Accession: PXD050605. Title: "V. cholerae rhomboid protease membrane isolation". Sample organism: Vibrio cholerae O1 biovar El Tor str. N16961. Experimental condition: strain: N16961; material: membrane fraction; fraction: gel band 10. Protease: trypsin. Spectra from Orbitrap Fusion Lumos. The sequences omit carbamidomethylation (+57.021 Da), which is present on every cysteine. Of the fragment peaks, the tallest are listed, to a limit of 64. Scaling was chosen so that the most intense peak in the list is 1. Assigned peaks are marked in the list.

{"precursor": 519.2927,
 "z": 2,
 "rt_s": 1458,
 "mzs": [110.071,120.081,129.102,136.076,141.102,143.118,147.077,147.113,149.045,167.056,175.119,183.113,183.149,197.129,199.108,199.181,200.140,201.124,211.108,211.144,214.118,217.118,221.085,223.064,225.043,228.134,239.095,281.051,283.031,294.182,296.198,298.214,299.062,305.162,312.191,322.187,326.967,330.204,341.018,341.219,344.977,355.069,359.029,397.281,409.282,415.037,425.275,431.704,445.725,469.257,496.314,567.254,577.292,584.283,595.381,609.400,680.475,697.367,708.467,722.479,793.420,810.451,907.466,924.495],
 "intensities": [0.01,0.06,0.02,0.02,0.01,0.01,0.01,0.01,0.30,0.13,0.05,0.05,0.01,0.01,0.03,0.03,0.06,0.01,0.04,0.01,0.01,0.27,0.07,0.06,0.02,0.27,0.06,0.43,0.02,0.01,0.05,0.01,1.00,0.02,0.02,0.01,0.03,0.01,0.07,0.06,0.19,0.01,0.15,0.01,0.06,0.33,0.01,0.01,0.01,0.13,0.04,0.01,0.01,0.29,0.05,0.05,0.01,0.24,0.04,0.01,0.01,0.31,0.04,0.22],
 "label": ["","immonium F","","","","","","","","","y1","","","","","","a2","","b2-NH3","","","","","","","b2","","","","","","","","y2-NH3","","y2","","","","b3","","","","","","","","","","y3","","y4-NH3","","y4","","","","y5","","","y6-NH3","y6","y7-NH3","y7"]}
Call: INLIDFFR (very high, 99%)
Molecular formula: C50H76N12O12 | Calculated monoisotopic mass: 1036.5706 Da | Precursor error: +0.3 ppm | Cleavages seen: 7 of 7 | Species: Vibrio cholerae | Precursor neutral mass: 1036.571 Da | Order not fixed by the main ion series: none